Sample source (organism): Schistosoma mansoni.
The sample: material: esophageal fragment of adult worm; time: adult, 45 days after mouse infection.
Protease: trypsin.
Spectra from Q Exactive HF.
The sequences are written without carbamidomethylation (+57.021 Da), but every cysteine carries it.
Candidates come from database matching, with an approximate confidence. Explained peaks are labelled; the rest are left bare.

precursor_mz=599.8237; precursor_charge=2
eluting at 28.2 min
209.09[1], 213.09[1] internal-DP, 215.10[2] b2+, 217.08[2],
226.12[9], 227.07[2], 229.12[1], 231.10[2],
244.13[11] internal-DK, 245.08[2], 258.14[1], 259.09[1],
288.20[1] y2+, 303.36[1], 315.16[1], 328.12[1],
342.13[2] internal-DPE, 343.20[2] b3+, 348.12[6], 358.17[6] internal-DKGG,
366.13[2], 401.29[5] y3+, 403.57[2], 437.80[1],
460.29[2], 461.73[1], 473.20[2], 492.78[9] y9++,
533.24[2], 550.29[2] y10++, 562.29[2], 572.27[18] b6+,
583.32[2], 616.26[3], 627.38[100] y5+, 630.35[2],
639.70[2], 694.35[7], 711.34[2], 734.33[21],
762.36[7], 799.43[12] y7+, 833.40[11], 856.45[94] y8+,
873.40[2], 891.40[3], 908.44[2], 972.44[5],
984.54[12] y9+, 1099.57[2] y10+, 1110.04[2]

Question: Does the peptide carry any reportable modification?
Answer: No modifications to list.

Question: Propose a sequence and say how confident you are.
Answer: VDKGGDPELIR
Confidence: firm

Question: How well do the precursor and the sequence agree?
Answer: Since the calculated m/z is 599.8250, the error works out to -2.1 ppm.

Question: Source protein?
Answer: serine--tRNA ligase (G4VIZ9), residues 10 to 20.

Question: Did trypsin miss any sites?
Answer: Number missed: 1, directly after K3.

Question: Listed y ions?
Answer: y2, y3, y5, y7, y8, y9 and y10.